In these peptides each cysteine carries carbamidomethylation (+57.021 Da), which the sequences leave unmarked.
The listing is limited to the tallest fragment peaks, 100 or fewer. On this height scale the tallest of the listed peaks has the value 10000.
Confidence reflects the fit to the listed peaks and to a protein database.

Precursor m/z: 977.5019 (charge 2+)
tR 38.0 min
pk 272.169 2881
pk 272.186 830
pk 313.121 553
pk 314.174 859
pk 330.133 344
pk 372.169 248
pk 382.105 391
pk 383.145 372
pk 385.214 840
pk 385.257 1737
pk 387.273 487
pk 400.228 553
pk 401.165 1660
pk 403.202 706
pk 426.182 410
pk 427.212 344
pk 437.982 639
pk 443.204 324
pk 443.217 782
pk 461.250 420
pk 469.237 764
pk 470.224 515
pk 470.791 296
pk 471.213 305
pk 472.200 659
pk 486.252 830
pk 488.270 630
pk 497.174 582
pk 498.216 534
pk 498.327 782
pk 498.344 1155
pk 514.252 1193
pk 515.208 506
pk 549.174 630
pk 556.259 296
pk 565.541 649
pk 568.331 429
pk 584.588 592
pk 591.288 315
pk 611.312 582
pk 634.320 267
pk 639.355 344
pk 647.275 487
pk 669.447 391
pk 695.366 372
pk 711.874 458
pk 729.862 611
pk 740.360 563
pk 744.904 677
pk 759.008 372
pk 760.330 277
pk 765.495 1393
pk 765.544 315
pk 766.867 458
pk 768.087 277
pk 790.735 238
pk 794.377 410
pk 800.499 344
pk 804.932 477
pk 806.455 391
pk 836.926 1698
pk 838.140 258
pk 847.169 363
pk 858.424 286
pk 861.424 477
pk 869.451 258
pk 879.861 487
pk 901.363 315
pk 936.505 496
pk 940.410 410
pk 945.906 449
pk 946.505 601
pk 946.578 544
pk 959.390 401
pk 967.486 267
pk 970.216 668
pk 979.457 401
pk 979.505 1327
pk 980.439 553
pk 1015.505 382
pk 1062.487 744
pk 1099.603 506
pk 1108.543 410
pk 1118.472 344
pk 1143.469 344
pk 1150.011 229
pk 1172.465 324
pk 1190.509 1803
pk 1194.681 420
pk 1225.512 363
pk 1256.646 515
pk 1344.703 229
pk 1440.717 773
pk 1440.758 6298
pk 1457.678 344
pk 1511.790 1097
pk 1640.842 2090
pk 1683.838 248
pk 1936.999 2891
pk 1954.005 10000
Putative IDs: {"AELEAPSGTEGM[Oxidation]PGIIIPR": "confident"}
PTMs: oxidation on M12
Elemental formula: C84H140N22O29S
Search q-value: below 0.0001
Protein: Beta sliding clamp (dnaN, Q57G09)
Marked peaks: 272.17 y2 | 385.26 y3 | 498.34 y4 | 765.50 y7 | 1256.65 y12 | 1440.76 y14 | 1511.79 y15 | 1640.84 y16 | 314.17 b3 | 443.22 b4 | 514.25 b5 | 611.31 b6 | 711.87 y14-H2O(2+) | 1954.01 precursor

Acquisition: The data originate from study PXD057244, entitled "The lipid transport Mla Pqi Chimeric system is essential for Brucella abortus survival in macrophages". The sample originates from Brucella abortus. Sample conditions: material: cell lysate; extract: Strep-tag affinity pull-down of MpcA (MagStrep XT beads). The proteins were cleaved with trypsin. For these measurements the instrument was timsTOF Pro.